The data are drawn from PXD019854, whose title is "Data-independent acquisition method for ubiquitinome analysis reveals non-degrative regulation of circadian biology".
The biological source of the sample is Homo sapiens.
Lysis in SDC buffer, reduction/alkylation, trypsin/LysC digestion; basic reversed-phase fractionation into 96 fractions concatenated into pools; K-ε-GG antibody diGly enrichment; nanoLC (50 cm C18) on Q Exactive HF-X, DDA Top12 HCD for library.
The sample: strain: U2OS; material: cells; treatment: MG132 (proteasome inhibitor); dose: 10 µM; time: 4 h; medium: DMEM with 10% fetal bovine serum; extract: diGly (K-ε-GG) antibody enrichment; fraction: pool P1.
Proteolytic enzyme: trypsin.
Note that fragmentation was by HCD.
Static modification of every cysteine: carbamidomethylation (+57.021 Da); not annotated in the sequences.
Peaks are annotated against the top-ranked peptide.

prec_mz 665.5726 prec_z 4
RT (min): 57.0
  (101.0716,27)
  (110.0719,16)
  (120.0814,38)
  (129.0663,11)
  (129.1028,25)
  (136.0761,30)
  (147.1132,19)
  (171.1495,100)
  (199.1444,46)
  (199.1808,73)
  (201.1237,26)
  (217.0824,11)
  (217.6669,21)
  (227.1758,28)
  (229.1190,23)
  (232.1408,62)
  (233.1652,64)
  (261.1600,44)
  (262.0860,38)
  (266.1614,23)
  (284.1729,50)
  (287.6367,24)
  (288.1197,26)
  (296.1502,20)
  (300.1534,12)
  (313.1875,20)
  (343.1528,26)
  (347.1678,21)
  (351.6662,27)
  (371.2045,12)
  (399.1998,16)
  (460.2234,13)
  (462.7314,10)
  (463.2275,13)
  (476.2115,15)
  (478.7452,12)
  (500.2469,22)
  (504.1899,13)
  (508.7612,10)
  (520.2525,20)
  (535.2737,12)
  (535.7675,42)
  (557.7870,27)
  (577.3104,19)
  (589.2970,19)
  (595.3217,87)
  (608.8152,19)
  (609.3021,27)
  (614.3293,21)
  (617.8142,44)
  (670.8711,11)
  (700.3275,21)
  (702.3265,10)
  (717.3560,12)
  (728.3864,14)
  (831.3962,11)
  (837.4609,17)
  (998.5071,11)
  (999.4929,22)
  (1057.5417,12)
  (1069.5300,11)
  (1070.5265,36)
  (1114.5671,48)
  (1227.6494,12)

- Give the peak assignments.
  Q immonium 101.07, H immonium 110.07, y1-H2O 129.10, Y immonium 136.08, y1 147.11, a2 171.15, b2 199.14, y2-H2O 266.16, y2 284.17, int. DTA 288.12, b3 313.19, y3 399.20, b4 460.22, int. GYK(+114.04) 463.23, int. NM(+15.99)NQ 504.19, int. GGYK(+114.04) 520.25, y9²⁺ 557.79, y5-H2O 577.31, y5 595.32, y10²⁺ 614.33, y11²⁺ 670.87, b6 702.33, y12²⁺ 728.39, y6 837.46, y8 1057.54, y9 1114.57, y10 1227.65

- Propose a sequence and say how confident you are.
  VVNM(+15.99)NQQSDTADLLGGYK(+114.04)PVDHK [0.90]

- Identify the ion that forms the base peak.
  m/z 171.1495 represents a2, namely the first 2 residues (VV), charge 1+, minus CO.

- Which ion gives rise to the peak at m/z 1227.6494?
  The annotation at m/z 1227.6494 is y10, which stands for the last 10 residues (LGGYKPVDHK), charge 1+.

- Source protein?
  Midasin (MDN1, Q9NU22), residues 700 to 722.

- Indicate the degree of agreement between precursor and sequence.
  Theory gives m/z 665.5750; the error is then -3.6 ppm.